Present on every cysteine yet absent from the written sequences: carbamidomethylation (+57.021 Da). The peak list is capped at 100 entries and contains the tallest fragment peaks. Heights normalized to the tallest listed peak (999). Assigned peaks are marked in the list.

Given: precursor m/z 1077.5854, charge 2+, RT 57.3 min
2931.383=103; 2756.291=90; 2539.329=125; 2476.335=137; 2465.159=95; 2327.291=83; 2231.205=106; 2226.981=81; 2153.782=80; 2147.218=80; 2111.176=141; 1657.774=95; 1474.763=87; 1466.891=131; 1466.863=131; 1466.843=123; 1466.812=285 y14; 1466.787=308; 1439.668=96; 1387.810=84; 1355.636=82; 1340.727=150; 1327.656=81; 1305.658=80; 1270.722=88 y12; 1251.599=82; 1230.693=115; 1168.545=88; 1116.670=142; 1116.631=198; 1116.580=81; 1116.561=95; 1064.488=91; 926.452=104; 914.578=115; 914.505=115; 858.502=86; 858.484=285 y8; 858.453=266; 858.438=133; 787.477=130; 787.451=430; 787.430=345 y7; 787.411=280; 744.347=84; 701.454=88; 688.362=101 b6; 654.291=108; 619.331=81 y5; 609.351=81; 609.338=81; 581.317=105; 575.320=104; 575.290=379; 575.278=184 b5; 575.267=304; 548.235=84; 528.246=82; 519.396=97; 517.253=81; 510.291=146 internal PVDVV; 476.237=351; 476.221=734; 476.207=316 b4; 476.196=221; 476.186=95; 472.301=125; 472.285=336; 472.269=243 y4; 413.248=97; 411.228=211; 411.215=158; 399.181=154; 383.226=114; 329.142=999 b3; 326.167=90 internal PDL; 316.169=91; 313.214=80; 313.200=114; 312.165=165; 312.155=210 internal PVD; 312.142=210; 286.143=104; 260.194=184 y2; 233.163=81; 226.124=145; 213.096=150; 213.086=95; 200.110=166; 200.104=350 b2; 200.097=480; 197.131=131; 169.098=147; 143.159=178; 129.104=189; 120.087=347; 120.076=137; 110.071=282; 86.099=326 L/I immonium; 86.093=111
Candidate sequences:
1. [Carbamyl]-GVEFVLPVDVVVAPAFPDLK (90%)
Mods: carbamylation on the N-terminus
Elemental formula: C103H160N22O28
Mass error: -9.7 ppm
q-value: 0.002
Protein's organism: Streptomyces globisporus
Observed mass: 2153.156 Da
Residues whose order the peaks leave open: G1-V2, P7-V8, D9-V12, P14-A15, P17-D18, L19-K20

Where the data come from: Species: Streptomyces globisporus. Sample conditions: material: mycelium; setting: rhizosphere isolate of wild medicinal plants; medium: ISP-4 broth; time: 3 days growth; extract: intracellular proteins, tryptic digest. The enzyme used for digestion was trypsin. The spectra were recorded on TripleTOF 5600.